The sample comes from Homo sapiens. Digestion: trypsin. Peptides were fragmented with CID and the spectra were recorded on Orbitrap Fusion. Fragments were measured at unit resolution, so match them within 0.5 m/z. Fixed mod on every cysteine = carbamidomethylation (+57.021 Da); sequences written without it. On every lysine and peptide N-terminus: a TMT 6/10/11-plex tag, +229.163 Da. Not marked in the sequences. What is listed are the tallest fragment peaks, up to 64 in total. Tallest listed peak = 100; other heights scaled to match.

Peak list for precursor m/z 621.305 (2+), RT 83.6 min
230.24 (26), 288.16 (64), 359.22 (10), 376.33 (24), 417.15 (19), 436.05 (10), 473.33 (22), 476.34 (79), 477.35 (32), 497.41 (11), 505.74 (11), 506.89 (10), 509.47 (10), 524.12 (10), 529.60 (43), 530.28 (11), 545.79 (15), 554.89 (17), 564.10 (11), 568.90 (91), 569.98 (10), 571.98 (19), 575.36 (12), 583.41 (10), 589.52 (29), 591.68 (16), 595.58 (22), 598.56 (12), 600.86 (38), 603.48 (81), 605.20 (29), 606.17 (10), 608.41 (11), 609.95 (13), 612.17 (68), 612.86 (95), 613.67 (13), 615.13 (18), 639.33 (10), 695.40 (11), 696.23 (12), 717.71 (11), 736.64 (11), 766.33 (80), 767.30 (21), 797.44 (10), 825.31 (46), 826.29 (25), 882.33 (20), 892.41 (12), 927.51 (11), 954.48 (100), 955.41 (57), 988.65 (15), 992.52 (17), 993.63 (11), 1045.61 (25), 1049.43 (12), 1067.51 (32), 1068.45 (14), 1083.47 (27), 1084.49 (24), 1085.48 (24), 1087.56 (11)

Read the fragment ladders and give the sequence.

The neutral mass calculated from the precursor m/z 621.305 and charge 2+ is 1240.595 Da.

y series read C-terminus first; origin at water plus a proton (19.018):
y2 288.16: +269.14 = possibly L/I + R (order not shown)
y3 417.15: +128.99 = E
y(n) 603.48: +186.33 = possibly W, or A + D, or E + G, or S + V (order not shown)
y(n) 766.33: +162.85 = Y
What is left from the last y ion to MH+: 475.27 = possibly D + M, or F + V, or M(+15.99) + V, after taking off the terminal +229.16 (order not shown)

b series (read from the N-terminus; start 1.007, a proton):
b2 476.34: +475.33 = possibly D + M, or F + V, or M(+15.99) + V, after taking off the terminal +229.16 (order not shown)
b3 639.33: +162.99 = Y
b4 696.23: +56.90 = G
b5 825.31: +129.08 = E
b6 954.48: +129.17 = E
b7 1067.51: +113.03 = L/I
Subtract the last b ion from the whole peptide (MH+, less water): 156.08 = R

The steps fix (475.33 Da)YGEELR, where a mass stands for residues that they leave open. Leu and Ile weigh the same, so both are written L.

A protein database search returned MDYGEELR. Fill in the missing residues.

475.33 = [+229.1629]-MD (calculated 475.230)
Peptide mass: 1240.596 Da (calculated).

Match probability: 0.99
Annotated peaks:
288.16 → y2
417.15 → y3
476.34 → b2
477.35 → b2 13C
603.48 → y5
612.17 → parent-H2O 2+
639.33 → b3
696.23 → b4
766.33 → y6
767.30 → y6 13C
825.31 → b5
826.29 → b5 13C
954.48 → b6
955.41 → b6 13C
1049.43 → b7-H2O
1067.51 → b7
1068.45 → b7 13C